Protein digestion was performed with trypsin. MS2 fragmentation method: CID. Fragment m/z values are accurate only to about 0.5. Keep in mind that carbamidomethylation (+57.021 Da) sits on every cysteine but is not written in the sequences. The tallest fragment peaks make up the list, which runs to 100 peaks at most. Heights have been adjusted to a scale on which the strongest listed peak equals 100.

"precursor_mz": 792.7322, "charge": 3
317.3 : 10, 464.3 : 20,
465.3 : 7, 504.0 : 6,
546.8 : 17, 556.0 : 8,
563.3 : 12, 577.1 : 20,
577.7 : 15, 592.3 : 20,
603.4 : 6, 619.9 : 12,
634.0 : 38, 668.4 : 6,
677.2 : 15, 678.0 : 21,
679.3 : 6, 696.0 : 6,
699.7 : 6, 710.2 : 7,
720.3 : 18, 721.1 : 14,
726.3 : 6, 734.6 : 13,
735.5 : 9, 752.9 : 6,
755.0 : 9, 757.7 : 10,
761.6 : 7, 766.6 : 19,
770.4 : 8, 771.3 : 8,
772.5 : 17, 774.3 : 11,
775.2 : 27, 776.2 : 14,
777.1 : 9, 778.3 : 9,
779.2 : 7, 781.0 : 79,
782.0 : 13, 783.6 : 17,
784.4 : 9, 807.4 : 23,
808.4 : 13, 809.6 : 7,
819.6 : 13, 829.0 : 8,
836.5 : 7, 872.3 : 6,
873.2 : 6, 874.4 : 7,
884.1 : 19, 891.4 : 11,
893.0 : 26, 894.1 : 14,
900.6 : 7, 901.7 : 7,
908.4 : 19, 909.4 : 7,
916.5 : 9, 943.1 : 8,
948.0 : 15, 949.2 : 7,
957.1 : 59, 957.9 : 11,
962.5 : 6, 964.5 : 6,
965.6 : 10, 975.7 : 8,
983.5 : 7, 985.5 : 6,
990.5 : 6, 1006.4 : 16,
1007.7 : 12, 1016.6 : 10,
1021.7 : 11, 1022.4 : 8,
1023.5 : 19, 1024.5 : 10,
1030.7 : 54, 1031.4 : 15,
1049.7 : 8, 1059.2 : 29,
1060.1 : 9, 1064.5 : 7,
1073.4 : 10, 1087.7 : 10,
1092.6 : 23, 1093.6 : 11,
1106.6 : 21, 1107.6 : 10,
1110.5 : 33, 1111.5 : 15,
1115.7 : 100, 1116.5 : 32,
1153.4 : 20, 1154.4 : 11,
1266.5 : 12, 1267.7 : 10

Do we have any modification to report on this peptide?
Nope.

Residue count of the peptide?
It has 22 residues.

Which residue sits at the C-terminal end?
K, lysine.

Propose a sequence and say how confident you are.
VVAGHNEALDFISDTSQQFGLK
Est. probability: 0.99

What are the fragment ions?
317.3 is y3 | 464.3 is y4 | 465.3 is y4 isotope | 577.7 is b11++ | 592.3 is y5 | 634.0 is b12++ | 668.4 is b13-H2O++ | 720.3 is y6 | 778.3 is b8 | 807.4 is y7 | 808.4 is y7 isotope | 829.0 is b16++ | 874.4 is b9-NH3 | 893.0 is b17++ | 908.4 is y8 | 909.4 is y8 isotope | 948.0 is b18-H2O++ or y17-H2O++ | 957.1 is y17++ or b18++ | 1006.4 is b10 | 1023.5 is y9 | 1024.5 is y9 isotope | 1030.7 is b19++ | 1059.2 is b20++ | 1106.6 is b21-H2O++ | 1110.5 is y10 | 1111.5 is y10 isotope | 1115.7 is b21++ | 1153.4 is b11 | 1154.4 is b11 isotope | 1266.5 is b12

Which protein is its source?
Malonyl CoA-acyl carrier protein transacylase, mitochondrial (CGI_10022276, K1QMS7), residues 209 to 230 (shared; other genes: 1).

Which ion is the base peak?
That's b21++ at m/z 1115.7, in other words the first 21 residues (VVAGHNEALDFISDTSQQFGL), charge 2+.